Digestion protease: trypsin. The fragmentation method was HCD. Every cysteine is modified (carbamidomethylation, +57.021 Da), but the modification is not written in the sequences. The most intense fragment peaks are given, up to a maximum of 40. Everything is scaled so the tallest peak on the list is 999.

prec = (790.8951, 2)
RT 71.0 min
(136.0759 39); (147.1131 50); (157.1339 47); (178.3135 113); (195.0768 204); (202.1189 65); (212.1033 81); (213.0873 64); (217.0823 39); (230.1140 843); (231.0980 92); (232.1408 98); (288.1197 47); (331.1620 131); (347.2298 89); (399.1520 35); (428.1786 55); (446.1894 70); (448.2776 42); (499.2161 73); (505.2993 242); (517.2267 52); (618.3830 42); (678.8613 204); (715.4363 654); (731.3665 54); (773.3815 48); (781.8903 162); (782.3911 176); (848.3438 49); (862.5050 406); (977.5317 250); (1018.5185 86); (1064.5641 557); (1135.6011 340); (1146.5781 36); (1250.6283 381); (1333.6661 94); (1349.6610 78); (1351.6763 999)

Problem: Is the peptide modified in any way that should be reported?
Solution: Yes, it is modified: deamidation on N4.

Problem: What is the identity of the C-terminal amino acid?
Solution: The residue is lysine (K).

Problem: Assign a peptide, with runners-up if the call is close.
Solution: TQTN[Deamidated]ASDFPIGTSLK
Estimated probability: 0.99

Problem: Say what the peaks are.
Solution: 147.1131 -> y1 | 202.1189 -> a2 | 212.1033 -> b2-H2O | 213.0873 -> b2-NH3 | 217.0823 -> internal-TN[Deamidated] | 230.1140 -> b2 | 288.1197 -> internal-TN[Deamidated]A | 331.1620 -> b3 | 347.2298 -> y3 | 428.1786 -> b4-H2O | 446.1894 -> b4 | 448.2776 -> y4 | 499.2161 -> b5-H2O | 505.2993 -> y5 | 517.2267 -> b5 | 618.3830 -> y6 | 715.4363 -> y7 | 731.3665 -> y14-H2O++ | 781.8903 -> parent-H2O++ | 782.3911 -> parent-H2O++ M+1 | 848.3438 -> b8-H2O | 862.5050 -> y8 | 977.5317 -> y9 | 1064.5641 -> y10 | 1135.6011 -> y11 | 1250.6283 -> y12 | 1333.6661 -> y13-H2O | 1351.6763 -> y13

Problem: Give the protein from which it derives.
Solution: Complement receptor type 1 (CR1, P17927), residues 506 to 520.